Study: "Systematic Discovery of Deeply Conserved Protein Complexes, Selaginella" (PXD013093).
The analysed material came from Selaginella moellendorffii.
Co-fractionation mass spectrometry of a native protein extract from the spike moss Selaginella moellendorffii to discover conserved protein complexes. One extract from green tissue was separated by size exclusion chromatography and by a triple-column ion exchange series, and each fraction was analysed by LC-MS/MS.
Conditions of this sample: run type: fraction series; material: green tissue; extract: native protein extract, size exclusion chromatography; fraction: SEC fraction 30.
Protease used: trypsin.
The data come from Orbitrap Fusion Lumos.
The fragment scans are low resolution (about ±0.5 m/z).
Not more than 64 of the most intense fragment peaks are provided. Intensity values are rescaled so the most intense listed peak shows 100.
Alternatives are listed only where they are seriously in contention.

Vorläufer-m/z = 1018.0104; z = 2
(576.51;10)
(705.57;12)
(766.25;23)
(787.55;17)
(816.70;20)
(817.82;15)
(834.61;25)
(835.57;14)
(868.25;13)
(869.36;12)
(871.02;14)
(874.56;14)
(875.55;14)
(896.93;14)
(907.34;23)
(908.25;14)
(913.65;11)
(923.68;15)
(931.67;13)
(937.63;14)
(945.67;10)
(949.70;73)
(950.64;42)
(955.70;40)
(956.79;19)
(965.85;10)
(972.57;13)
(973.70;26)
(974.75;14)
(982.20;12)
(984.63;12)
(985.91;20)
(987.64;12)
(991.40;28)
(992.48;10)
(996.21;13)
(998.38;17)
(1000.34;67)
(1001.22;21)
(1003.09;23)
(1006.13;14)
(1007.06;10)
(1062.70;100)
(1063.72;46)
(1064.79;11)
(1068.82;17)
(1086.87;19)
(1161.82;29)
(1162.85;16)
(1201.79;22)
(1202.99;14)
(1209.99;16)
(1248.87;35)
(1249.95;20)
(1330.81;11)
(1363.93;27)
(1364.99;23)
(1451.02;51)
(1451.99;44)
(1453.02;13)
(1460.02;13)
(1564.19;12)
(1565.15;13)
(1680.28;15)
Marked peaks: 576.51 [y5] | 705.57 [y6] | 787.55 [b8] | 834.61 [y7] | 835.57 [y7 M+1] | 874.56 [b9] | 896.93 [y16(2+)] | 931.67 [y8-H2O] | 945.67 [a10] | 949.70 [y8] | 950.64 [y8 M+1] | 955.70 [b10-H2O] | 956.79 [b10-H2O M+1] | 973.70 [b10] | 974.75 [b10 M+1] | 1062.70 [y9] | 1063.72 [y9 M+1] | 1068.82 [b11-H2O] | 1086.87 [b11] | 1161.82 [y10] | 1162.85 [y10 M+1] | 1201.79 [b12] | 1248.87 [y11] | 1249.95 [y11 M+1] | 1330.81 [b13] | 1363.93 [y12] | 1364.99 [y12 M+1] | 1451.02 [y13] | 1451.99 [y13 M+1] | 1460.02 [b14]
Top hit: ATALDLSDSVLDEENTTIK, high, 99%
PTMs: none; Chemical formula: C85H143N21O36; Monoisotopic mass: 2034.0005 Da; Share of listed intensity explained: 59%; Bond coverage: 10 of 18; Protein: DUF7734 domain-containing protein (SELMODRAFT_410994, D8RHN6); Location: 47-65; Taxon: Selaginella moellendorffii; Observed mass: 2034.006 Da; Residues whose order the peaks leave open: A1-A3, L4-L6, N15-K19